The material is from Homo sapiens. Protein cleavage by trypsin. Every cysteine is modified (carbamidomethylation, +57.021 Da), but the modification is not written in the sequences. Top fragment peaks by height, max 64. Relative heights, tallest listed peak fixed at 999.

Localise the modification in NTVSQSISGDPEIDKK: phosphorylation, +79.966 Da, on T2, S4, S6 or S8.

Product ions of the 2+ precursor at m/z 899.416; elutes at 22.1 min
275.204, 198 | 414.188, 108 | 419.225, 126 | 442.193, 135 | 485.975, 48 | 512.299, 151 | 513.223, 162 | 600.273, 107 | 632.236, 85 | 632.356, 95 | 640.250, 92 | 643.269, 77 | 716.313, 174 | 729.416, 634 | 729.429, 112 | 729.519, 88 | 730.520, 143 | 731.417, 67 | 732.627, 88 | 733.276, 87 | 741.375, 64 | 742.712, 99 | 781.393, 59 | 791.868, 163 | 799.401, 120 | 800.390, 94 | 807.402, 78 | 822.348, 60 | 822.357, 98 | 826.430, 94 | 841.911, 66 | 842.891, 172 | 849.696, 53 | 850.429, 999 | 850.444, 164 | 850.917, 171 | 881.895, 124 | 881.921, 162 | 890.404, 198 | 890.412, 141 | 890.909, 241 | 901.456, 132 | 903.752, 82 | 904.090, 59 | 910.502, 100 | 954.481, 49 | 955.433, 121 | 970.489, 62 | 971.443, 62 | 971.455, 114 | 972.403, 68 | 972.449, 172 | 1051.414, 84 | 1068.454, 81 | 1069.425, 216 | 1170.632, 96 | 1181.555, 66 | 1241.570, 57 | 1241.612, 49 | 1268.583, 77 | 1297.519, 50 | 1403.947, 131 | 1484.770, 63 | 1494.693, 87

Modification site S8, peptide NTVSQSIS(+79.97)GDPEIDKK. What is seen for y9 at 1068.454 and y10 at 1181.555 fits S8 and does not fit S6. Fits S8, not S4: y9 at 1068.454, y10 at 1181.555 and y11 at 1268.583. When tested against y14++ at 791.868, y9 at 1068.454 and y11 at 1268.583, the placement at S8 holds and the placement at T2 does not.

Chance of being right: 0.98
Peak assignments: {"y2": 275.204, "b5-NH3": 513.223, "b6-NH3": 600.273, "y5": 632.356, "y6": 729.416, "y14++": 791.868, "b8-H3PO4": 799.401, "y7-H2O": 826.430, "precursor-H3PO4++": 850.429, "precursor-H2O++": 890.412, "precursor-NH3++": 890.909, "y8": 901.456, "y9-H3PO4": 970.489, "b10-H3PO4": 971.443, "b10-H2O": 1051.414, "y9": 1068.454, "b10": 1069.425, "y10": 1181.555, "y11": 1268.583, "y14-H3PO4": 1484.770}